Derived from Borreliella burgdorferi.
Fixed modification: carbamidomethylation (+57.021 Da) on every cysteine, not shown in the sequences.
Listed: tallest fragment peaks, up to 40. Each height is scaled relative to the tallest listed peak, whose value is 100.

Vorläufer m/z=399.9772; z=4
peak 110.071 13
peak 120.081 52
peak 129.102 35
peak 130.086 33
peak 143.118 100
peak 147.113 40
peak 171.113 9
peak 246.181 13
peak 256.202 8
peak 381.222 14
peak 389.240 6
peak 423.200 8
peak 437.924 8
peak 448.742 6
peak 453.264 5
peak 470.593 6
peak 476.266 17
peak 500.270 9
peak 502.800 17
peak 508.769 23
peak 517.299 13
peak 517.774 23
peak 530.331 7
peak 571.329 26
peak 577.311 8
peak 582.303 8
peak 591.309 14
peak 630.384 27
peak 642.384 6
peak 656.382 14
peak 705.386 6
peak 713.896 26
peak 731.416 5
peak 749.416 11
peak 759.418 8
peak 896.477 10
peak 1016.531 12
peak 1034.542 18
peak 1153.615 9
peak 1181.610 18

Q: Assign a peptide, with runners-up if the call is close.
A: AVN[Deamidated]GLHVRPASTFVK (prob. 99%)

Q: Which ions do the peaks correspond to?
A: 143.118 (a2+); 120.081 (immonium F); 147.113 (y1+); 129.102 (y1-H2O+); 130.086 (y1-NH3+); 571.329 (y10++); 713.896 (y13++); 502.800 (y9++); 476.266 (y13+++); 656.382 (y12++); 381.222 (y10+++); 110.071 (immonium H); 246.181 (y2+); 749.416 (y7+); 171.113 (b2+); 500.270 (b10-NH3++); 423.200 (int N[Deamidated]GLH); 437.924 (y12+++); 705.386 (y13-NH3++); 731.416 (y7-H2O+); 453.264 (y8++)

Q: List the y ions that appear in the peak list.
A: y1, y2, y7, y8, y9, y10, y12 and y13.